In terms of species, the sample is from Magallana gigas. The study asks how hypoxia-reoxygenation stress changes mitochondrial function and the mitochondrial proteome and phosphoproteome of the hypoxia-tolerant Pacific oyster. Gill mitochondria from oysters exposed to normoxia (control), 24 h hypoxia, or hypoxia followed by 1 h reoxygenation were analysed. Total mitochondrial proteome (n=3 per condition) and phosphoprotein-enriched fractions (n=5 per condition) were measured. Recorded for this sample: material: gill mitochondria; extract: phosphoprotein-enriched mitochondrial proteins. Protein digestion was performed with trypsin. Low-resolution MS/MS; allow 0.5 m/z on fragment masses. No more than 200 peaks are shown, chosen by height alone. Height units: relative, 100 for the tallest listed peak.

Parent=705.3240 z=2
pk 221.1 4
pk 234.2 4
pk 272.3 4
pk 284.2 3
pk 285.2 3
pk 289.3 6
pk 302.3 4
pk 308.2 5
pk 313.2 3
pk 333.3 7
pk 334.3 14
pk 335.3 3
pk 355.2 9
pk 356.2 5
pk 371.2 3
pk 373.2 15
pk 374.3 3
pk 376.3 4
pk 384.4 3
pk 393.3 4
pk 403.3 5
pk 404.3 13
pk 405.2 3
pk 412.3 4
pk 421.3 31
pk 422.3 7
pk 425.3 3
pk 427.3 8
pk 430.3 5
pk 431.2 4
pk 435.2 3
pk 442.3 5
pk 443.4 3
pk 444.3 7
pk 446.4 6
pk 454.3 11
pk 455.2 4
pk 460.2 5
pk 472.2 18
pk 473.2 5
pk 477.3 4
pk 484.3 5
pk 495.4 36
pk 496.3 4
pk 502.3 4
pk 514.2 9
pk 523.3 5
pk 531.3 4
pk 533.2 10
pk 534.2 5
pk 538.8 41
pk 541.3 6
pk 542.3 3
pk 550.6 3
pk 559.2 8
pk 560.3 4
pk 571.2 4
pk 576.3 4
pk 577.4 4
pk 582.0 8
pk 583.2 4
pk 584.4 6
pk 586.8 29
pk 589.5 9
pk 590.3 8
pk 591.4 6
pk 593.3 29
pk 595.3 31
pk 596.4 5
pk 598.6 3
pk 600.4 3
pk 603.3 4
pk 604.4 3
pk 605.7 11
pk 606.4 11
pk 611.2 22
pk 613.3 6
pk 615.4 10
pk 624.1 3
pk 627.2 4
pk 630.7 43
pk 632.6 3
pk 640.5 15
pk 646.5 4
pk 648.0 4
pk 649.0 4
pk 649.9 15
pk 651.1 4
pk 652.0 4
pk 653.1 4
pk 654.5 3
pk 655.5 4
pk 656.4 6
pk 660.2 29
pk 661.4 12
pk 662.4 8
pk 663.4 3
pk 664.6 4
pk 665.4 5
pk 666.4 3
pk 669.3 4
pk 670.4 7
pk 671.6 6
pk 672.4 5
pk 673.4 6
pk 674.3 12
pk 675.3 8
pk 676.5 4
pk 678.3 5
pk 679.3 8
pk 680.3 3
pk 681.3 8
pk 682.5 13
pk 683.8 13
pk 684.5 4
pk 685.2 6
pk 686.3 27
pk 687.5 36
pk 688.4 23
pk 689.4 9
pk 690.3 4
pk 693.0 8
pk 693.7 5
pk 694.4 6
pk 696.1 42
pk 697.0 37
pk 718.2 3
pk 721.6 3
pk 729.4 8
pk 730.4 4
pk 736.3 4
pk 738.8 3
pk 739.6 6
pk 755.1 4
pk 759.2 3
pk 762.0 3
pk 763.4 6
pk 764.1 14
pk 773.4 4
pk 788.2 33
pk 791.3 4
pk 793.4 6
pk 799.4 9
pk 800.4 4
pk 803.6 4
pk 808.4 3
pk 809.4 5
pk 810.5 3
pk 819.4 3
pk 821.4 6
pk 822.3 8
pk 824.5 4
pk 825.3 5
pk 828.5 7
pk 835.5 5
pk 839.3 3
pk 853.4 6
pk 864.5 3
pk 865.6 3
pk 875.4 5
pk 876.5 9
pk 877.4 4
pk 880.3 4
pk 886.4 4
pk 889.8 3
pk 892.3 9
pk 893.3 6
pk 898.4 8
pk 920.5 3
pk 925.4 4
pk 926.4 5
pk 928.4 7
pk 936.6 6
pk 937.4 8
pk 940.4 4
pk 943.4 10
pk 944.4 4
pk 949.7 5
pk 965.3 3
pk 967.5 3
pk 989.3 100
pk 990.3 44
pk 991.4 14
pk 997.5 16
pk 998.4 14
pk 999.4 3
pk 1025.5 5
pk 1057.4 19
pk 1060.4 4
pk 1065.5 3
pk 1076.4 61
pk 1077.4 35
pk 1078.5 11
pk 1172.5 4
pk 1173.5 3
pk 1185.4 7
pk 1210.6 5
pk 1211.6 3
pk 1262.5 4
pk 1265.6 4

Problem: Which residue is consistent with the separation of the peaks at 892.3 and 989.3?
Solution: The gap comes to 97.0. The residue that fits is proline (P), residue mass 97.1.

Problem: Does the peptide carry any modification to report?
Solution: Yes. Reportable: oxidation on M8.

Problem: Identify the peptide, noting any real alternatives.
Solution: GYISPYFM[Oxidation]NSSK
Probability correct: 99%

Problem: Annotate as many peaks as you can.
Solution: b2 221.1, b3 334.3, b4 421.3, b4 isotope 422.3, y4 435.2, y8++ 495.4, y9++ 538.8, y10++ 595.3, b6 681.3, prec-H2O++ 696.1, y6 729.4, y6 isotope 730.4, y7 892.3, y7 isotope 893.3, y8 989.3, y8 isotope 990.3, y9 1076.4, y9 isotope 1077.4

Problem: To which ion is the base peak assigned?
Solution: Ion: y8. m/z: 989.3. Corresponds to the last 8 residues (PYFMNSSK), charge 1+.